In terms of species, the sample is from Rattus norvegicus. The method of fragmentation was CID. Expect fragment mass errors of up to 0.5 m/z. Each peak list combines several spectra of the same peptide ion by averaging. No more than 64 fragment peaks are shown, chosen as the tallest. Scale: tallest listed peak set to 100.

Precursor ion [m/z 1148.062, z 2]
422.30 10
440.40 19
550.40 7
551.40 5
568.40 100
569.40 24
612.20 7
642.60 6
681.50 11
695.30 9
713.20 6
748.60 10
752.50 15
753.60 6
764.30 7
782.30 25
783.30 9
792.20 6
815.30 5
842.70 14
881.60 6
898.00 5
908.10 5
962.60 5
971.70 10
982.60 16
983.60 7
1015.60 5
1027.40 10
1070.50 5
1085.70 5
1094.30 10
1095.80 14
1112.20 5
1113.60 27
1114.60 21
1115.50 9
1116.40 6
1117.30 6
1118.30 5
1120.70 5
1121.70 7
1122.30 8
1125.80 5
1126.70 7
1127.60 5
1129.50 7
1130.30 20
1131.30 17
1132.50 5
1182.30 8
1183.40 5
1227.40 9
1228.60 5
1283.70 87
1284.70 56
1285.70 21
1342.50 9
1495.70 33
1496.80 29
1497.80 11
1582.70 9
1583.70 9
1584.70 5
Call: Q(pyro)LEEETSPDGIMTEALPPARK
Estimated confidence: confident
Other possibilities: none close
PTMs: cyclisation to pyroglutamate on Q1
Share of listed intensity explained: 64%
Bonds covered: 11 of 20
Residues the ladder does not order: Q1-E3, P8-D9, G10-I11, P17-K21
Matched peaks: 568.40 [y5] | 681.50 [y6] | 752.50 [y7] | 881.60 [y8] | 982.60 [y9] | 1113.60 [y10] | 1283.70 [y12] | 642.60 [y12++] | 1495.70 [y14] | 748.60 [y14++] | 1582.70 [y15] | 842.70 [y16++] | 971.70 [y18++] | 612.20 [b5] | 713.20 [b6] | 550.40 [y5-H2O] | 898.00 [y17-H2O++] | 695.30 [b6-H2O] | 782.30 [b7-H2O] | 569.40 [y5 isotope] | 753.60 [y7 isotope] | 983.60 [y9 isotope] | 1114.60 [y10 isotope] | 1284.70 [y12 isotope] | 1496.80 [y14 isotope] | 1583.70 [y15 isotope]